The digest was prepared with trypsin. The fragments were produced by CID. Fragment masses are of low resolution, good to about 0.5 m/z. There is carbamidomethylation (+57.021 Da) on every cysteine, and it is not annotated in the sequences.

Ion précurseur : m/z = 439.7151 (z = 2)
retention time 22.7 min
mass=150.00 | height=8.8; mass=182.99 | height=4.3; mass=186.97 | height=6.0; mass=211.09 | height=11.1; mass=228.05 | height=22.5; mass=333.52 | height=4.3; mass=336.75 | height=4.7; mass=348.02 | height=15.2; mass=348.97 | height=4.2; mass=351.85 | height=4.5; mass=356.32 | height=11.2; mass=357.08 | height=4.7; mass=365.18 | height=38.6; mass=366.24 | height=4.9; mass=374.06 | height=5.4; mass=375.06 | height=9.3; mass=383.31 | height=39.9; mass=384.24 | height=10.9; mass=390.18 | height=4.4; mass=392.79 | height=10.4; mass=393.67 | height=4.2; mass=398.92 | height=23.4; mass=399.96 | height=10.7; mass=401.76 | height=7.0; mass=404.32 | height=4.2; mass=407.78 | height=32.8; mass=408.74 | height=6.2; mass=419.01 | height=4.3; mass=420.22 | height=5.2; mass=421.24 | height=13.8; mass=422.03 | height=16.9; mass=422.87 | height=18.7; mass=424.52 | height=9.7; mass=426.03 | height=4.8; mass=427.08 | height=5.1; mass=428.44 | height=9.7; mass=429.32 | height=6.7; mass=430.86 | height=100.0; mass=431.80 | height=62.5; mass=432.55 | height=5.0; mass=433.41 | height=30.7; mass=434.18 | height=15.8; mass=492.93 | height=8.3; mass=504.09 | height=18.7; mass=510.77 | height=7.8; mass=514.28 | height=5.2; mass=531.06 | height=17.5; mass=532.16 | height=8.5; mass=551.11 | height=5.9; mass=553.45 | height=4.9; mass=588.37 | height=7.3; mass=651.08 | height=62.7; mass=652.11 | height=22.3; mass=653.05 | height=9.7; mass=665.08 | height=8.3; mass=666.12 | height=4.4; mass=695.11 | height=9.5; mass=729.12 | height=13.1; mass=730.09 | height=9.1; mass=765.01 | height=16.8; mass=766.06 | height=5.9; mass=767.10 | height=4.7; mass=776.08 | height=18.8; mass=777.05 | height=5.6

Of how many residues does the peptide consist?
Residues: 7.

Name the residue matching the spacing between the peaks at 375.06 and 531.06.
Observed 156.00, residue mass 156.10, matched to arginine (R).

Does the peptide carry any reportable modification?
Modified: yes (oxidation on M3).

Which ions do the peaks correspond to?
150.00	y1
348.02	y3
504.09	y4
651.08	y5
765.01	y6
383.31	y6 2+
228.05	b2
375.06	b3
531.06	b4
729.12	b6
365.18	b6 2+
430.86	parent-H2O 2+
652.11	y5 isotope
766.06	y6 isotope

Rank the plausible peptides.
LNM(ox)RPTM 99%

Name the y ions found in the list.
y1, y3, y4, y5 and y6.

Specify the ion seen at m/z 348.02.
The peak at m/z 348.02 is the ion y3, which here means the last 3 residues (PTM), charge 1+.

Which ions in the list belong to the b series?
b2, b3, b4 and b6.

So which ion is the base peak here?
The peak at m/z 430.86 is assigned to parent-H2O 2+, which represents the whole peptide after loss of water.